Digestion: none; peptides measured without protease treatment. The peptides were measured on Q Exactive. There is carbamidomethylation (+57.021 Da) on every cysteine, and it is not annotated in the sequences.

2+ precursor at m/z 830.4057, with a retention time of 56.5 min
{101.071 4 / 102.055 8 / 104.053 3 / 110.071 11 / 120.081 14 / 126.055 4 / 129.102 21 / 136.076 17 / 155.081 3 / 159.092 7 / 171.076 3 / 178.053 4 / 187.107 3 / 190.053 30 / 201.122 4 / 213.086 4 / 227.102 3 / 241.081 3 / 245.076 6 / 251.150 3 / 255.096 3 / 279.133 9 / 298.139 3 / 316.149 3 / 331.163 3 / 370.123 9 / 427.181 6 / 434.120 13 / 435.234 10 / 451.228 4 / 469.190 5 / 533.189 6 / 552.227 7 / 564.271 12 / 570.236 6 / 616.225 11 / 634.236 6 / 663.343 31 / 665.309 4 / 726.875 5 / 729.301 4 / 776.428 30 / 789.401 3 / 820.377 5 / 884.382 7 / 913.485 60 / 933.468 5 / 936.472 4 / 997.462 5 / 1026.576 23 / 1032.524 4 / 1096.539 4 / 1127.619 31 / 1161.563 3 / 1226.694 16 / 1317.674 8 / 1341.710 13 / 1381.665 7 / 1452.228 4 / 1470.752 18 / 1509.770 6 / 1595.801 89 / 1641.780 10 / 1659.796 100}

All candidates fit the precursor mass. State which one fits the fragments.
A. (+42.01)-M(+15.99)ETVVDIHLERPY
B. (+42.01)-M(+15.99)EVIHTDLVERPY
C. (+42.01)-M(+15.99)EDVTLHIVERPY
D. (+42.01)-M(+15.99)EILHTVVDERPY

Result: C, (+42.01)-M(+15.99)EDVTLHIVERPY.

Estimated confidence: 99%
Marked peaks: parent at 1659.796, y7 at 913.485, y5 at 663.343, y9 at 1127.619, b1 at 190.053, y6 at 776.428, y8 at 1026.576, y12 at 1470.752, imm(Y) at 136.076, y10 at 1226.694, b3 at 434.120, y11 at 1341.710, y4 at 564.271, b5-H2O at 616.225, imm(H) at 110.071, y3 at 435.234, y2 at 279.133, b3-CH4SO at 370.123, imm(E) at 102.055, b11-CH4SO at 1317.674, b7 at 884.382, b11 at 1381.665, b5 at 634.236, b4 at 533.189, int. ED at 245.076, b5-CH4SO at 570.236, b8 at 997.462, b7-CH4SO at 820.377, b4-CH4SO at 469.190, y12-H2O 2+ at 726.875, b8-CH4SO at 933.468, b6-H2O at 729.301, int. VT at 201.122, b9 at 1096.539, imm(M) at 104.053, int. DVT-H2O at 298.139, b2-CH4SO at 255.096, int. DVT at 316.149, int. LH at 251.150